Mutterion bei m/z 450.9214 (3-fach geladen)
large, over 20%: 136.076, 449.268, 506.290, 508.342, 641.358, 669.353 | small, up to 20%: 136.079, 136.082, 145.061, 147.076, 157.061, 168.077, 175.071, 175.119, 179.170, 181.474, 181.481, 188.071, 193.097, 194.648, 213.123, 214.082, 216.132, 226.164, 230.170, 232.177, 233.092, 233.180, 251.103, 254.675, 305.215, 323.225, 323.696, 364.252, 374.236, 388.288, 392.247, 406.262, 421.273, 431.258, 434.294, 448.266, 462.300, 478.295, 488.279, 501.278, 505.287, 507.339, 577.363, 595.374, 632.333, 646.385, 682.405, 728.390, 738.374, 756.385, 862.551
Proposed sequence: [TMTpro]-SGGYSSGK[TMTpro]
Est. probability: 0.99
Modified residues: a TMTpro tag on the N-terminus and a TMTpro tag on K8
Theoretical neutral mass: 1349.7436 Da
Share of listed intensity explained: 85%
Interpreted peaks:
136.08 immonium Y
145.06 internal SG
147.08 internal SS-CO
157.06 internal SS-H2O
175.07 internal SS
226.16 y(1)^2
233.09 internal YS-H2O
251.10 internal YS
254.68 y(2)^2
305.22 tag ion
364.25 a(1)
392.25 b(1)
421.27 a(2)
431.26 b(2)-H2O
434.29 y(1)-NH3
449.27 b(2)
478.30 a(3)
488.28 b(3)-H2O
506.29 b(3)
508.34 y(2)
577.36 y(3)-H2O
595.37 y(3)
641.36 a(4)
669.35 b(4)
682.41 y(4)
728.39 a(5)
738.37 b(5)-H2O
756.39 b(5)

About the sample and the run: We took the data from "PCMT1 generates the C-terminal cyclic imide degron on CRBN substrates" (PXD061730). Species in the dataset: Homo sapiens and Mus musculus. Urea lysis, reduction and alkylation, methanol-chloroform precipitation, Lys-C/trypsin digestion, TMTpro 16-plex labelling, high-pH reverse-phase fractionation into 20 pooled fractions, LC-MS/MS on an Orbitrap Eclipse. Conditions of this sample: run type: fraction series; material: hippocampus; tmt channels: wild type and Crbn knockout mice (4 each); fraction: 10. Peptides were generated by digestion with trypsin. Fragment spectra were generated by HCD and measured on Orbitrap Eclipse.